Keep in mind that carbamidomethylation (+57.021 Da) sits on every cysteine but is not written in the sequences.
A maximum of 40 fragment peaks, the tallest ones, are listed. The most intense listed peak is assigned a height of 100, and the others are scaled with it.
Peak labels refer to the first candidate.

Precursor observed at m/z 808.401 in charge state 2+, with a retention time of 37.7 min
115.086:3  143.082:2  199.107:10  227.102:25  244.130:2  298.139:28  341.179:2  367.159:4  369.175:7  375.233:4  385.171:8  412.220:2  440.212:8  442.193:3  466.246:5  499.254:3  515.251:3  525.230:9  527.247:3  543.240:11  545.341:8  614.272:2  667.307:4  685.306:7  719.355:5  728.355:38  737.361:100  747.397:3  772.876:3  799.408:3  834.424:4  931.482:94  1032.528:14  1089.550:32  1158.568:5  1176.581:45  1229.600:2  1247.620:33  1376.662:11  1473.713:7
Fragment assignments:
375.233	y3
545.341	y5
747.397	y7
834.424	y8
931.482	y9
466.246	y9^2+
1032.528	y10
1089.550	y11
1176.581	y12
1247.620	y13
1376.662	y14
1473.713	y15
737.361	y15^2+
772.876	y16^2+
143.082	b2
369.175	b4
440.212	b5
527.247	b6
685.306	b8
1158.568	y12-18
1229.600	y13-18
728.355	y15-18^2+
667.307	b8-18
115.086	a2
341.179	a4
412.220	a5
199.107	int(TP)
227.102	int(PE)
298.139	int(APE)
385.171	int(PEAS)
442.193	int(PEASG)
543.240	int(PEASGT)
Best candidate: AAPEASGTPSSDAVSRL
Confidence: very high, 99%
Chemical formula: C66H110N20O27 | Monoisotopic mass: 1614.7849 Da | Matched intensity: 95% | Bond coverage: 12 of 16 | Protein: Coronin-1A (CORO1A, P31146) | Species: Homo sapiens | Residues whose order the peaks leave open: S11-D12, A13-V14, S15-L17

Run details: The analysed material came from Homo sapiens. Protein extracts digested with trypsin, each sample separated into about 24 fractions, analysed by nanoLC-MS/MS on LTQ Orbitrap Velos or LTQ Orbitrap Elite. Which fragmentation method? HCD.